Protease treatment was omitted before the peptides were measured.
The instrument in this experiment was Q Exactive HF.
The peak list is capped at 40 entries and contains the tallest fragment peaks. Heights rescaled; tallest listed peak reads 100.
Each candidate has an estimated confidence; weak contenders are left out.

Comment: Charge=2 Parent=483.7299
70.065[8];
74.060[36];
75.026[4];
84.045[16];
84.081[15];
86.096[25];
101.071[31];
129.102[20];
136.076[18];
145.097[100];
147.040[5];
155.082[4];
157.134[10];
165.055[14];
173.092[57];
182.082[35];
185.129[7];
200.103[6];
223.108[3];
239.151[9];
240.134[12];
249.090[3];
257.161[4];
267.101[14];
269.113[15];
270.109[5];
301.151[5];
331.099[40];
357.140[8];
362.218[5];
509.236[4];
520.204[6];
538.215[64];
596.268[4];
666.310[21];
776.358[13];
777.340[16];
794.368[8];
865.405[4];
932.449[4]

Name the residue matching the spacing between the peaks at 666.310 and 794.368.
A gap of 128.058 fits glutamine (Q), residue mass 128.059.

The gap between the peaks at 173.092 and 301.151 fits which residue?
Measured gap 128.059 versus residue mass 128.059: a match to glutamine (Q).

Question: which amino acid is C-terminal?
Y = tyrosine.

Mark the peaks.
182.082 y1 +Y
269.113 y2 +S
538.215 y5 +PGD
666.310 y6 +K
794.368 y7 +Q
865.405 y8 +A
173.092 b2 +TA
301.151 b3 +Q
520.204 y5-H2O
776.358 y7-H2O
777.340 y7-NH3
155.082 b2-H2O
74.060 a1
145.097 a2
200.103 internal-AQ
257.161 internal-QK
270.109 internal-PGD
357.140 internal-PGDS
70.065 P immonium
84.045 Q-NH3 immonium
84.081 K-NH3 immonium
101.071 Q immonium
136.076 Y immonium

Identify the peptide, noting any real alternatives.
#1 TAQKPGDSY [very high]

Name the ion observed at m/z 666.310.
mz=666.310; ion=y6; description=the last 6 residues (KPGDSY), charge 1+

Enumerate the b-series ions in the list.
b2 and b3.

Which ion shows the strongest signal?
At m/z 145.097 the ion is a2, which denotes the first 2 residues (TA), charge 1+, minus CO.